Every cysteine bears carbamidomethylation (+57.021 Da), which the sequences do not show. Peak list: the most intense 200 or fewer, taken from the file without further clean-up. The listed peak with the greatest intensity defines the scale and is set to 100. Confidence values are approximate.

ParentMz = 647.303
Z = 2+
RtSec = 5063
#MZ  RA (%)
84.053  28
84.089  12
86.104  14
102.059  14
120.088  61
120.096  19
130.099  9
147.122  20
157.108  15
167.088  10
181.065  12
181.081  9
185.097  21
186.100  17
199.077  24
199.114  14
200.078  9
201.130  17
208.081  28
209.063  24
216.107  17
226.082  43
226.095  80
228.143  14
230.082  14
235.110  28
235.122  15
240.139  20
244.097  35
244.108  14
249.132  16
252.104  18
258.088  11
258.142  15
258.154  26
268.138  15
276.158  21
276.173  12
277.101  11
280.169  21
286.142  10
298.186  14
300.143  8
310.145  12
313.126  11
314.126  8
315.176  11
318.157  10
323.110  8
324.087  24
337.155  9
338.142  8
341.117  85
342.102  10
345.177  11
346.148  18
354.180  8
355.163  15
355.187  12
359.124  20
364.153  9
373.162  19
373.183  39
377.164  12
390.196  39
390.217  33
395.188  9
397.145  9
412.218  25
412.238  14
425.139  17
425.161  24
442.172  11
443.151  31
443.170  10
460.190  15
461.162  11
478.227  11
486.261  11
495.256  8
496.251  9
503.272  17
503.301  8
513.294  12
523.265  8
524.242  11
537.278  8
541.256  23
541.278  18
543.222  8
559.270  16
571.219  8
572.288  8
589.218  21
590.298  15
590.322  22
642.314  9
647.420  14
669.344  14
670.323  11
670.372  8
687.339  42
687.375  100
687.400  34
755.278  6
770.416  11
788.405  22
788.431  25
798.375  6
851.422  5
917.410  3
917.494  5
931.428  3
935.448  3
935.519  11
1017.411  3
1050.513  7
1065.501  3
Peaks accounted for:
y2: 276.158
y5: 590.322
y6: 687.375
y7: 788.431
y9: 1050.513
b2: 244.097
b3: 359.124
y4-NH3: 486.261
y7-H2O: 770.416
y8-H2O: 917.494
b2-H2O: 226.082
b3-H2O: 341.117
b3-NH3: 342.102
Best candidate: ENDFTPSLNEK
Estimated confidence: 99%
Modifications: none; Formula: C55H84N14O22; Matched intensity: 19%; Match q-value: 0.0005; Precursor neutral mass: 1292.591 Da

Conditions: The sample: organism: Helicobacter pylori. The digesting enzyme was trypsin.